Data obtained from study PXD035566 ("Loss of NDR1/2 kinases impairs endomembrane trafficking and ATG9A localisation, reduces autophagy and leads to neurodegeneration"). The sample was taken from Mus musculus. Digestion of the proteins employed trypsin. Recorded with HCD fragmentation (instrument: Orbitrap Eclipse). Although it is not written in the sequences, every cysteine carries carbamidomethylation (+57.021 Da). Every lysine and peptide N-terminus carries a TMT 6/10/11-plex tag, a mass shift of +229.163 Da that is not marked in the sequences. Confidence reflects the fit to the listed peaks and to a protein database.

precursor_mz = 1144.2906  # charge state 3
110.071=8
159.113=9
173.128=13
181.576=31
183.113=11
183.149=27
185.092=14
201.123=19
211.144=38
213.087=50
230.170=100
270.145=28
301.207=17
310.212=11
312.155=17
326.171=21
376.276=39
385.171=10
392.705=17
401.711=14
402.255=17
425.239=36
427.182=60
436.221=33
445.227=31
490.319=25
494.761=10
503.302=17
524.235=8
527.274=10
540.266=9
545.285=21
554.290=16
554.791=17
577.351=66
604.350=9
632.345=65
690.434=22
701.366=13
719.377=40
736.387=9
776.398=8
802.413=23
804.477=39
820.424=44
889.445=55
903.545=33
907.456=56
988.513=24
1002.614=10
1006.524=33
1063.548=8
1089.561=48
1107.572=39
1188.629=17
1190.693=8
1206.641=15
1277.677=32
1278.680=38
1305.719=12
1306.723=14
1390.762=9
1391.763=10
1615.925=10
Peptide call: ATTESTSVTVAIPDVDPLVDSTVVNISNK
Reliability: 99%
PTMs: only the fixed ones | Backbone bonds with an ion: 21 of 28 | Source protein: Voltage-dependent R-type calcium channel subunit alpha-1E (Cacna1e, Q61290) | Residues: 1065-1093 | Taxon: Mus musculus | Precursor neutral mass: 3429.850 Da | Order not fixed by the main ion series: P13-V19, S21-T22
Fragment ions: 230.170 [tag ion] | 577.351 [y(3)] | 632.345 [b(4)] | 427.182 [int PDVD] | 907.456 [b(7)] | 889.445 [b(7)-H2O] | 213.087 [int PD] | 1089.561 [b(9)-H2O] | 820.424 [b(6)] | 719.377 [b(5)] | 1107.572 [b(9)] | 376.276 [y(1)] | 804.477 [y(5)] | 211.144 [int IP] | 1278.680 [b(11) 13C] | 425.239 [int IPDV] | 1006.524 [b(8)] | 903.545 [y(6)] | 1277.677 [b(11)] | 183.149 [int IP-CO] | 490.319 [y(2)] | 988.513 [b(8)-H2O] | 802.413 [b(6)-H2O] | 690.434 [y(4)] | 326.171 [int IPD] | 201.123 [int VT] | 301.207 [b(1)] | 1188.629 [b(10)-H2O] | 503.302 [b(3)] | 402.255 [b(2)] | 312.155 [int PDV] | 1206.641 [b(10)] | 1306.723 [y(10) 13C] | 185.092 [int PD-CO] | 173.128 [int VT-CO] | 701.366 [b(5)-H2O] | 1305.719 [y(10)] | 183.113 [int VT-H2O] | 310.212 [int PLV] | 1002.614 [y(7)] | 1391.763 [b(12) 13C] | 1390.762 [b(12)] | 604.350 [a(4)] | 1190.693 [y(9)] | 524.235 [int PDVDP]